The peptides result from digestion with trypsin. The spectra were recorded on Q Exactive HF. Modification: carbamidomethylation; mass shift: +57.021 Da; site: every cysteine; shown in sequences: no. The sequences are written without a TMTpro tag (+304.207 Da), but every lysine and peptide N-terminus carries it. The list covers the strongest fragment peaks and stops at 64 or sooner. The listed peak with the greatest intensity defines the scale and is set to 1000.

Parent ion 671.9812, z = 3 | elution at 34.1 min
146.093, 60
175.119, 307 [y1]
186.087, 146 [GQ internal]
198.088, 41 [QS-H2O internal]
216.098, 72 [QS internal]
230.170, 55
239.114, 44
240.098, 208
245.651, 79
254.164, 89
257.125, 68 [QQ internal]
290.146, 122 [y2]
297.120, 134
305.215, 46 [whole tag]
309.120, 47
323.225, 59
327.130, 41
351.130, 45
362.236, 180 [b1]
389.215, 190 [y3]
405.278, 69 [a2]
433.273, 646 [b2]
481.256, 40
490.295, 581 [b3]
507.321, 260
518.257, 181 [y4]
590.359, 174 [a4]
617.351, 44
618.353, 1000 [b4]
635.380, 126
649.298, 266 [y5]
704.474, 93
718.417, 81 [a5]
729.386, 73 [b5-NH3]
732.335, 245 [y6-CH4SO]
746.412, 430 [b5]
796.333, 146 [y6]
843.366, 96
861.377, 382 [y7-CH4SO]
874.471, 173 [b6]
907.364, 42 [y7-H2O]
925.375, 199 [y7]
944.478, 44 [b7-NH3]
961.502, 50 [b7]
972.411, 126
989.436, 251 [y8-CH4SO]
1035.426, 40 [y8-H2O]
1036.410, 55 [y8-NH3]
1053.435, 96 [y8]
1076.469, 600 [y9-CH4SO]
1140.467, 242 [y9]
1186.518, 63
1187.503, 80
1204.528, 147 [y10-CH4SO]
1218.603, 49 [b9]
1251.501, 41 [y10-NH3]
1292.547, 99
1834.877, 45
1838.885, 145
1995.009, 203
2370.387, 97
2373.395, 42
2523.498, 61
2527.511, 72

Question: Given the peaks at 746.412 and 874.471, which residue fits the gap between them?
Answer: Here the gap is 128.059, a match for glutamine (Q) with its residue mass of 128.059.

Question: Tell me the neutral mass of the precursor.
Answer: The m/z less the proton mass (1.00728), all multiplied by 3, is 2012.922 Da.

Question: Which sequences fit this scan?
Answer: GAGQQQSQEM[+15.9949]MEVDR
Chance of being right: 0.95

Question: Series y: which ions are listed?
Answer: y1, y2, y3, y4, y5, y6, y7, y8 and y9.

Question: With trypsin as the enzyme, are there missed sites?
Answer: Zero.

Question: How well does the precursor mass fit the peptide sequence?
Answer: +0.1 ppm, based on a calculated m/z of 671.9812.